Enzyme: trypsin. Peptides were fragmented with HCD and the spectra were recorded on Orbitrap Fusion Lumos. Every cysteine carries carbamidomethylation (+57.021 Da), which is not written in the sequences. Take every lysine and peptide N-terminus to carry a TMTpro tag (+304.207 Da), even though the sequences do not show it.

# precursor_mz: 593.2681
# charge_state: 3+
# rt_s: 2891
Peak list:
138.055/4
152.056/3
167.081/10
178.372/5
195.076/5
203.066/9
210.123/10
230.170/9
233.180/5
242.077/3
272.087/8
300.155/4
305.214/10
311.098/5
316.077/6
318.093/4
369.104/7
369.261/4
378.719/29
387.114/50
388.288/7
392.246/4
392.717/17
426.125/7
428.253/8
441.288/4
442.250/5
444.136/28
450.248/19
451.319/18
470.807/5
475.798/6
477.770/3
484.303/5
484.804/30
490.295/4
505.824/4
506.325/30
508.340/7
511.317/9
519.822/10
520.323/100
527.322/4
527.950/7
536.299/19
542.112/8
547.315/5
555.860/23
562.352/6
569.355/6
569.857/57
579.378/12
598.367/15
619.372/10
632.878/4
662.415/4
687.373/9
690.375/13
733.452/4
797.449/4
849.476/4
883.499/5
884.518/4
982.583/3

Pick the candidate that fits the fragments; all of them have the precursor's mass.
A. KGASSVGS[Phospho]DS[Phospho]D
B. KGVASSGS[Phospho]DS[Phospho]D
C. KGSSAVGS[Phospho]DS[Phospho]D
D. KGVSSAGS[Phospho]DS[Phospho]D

Answer: C
A count of matched b and y ions gives 4 for A, 3 for B, 6 for C and 3 for D.

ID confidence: confident, 99%
Marked peaks:
203.066,y2-H3PO4
305.214,whole tag
318.093,y3-H3PO4
369.261,b1++
441.288,b3++
475.798,b4-H2O++
484.804,b4++
511.317,b5-H2O++
520.323,b5++
542.112,y5-H3PO4
569.857,b6++
598.367,b7++
632.878,b8-H3PO4++